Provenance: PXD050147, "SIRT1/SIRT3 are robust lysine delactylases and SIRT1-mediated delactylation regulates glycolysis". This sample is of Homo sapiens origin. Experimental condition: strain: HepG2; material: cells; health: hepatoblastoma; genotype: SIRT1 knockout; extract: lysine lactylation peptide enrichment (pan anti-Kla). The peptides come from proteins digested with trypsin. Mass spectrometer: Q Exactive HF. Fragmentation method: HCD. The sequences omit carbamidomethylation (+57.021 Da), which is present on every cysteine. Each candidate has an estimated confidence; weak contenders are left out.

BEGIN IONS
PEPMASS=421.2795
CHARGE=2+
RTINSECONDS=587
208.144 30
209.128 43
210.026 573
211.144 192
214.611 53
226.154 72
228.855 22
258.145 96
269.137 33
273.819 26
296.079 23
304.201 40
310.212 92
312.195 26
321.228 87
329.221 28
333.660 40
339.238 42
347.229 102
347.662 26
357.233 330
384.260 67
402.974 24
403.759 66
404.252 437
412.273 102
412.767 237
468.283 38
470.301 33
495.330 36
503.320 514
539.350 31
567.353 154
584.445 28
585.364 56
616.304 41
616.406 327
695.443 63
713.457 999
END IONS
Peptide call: KPLVGK[Lactyl]K (70%)
Peak identities:
ion	m/z
b(2)-H2O	208.144
b(2)-NH3	209.128
b(4)-NH3++	211.144
b(2)	226.154
GK[Lactyl] internal	258.145
PLV internal	310.212
b(3)-H2O	321.228
y(2)-H2O	329.221
b(3)	339.238
y(2)	347.229
y(6)++	357.233
y(3)	404.252
precursor-H2O++	412.273
precursor-NH3++	412.767
LVGK[Lactyl] internal	470.301
b(5)	495.330
y(4)	503.320
PLVGK[Lactyl] internal	567.353
y(5)	616.406
b(6)	695.443
y(6)	713.457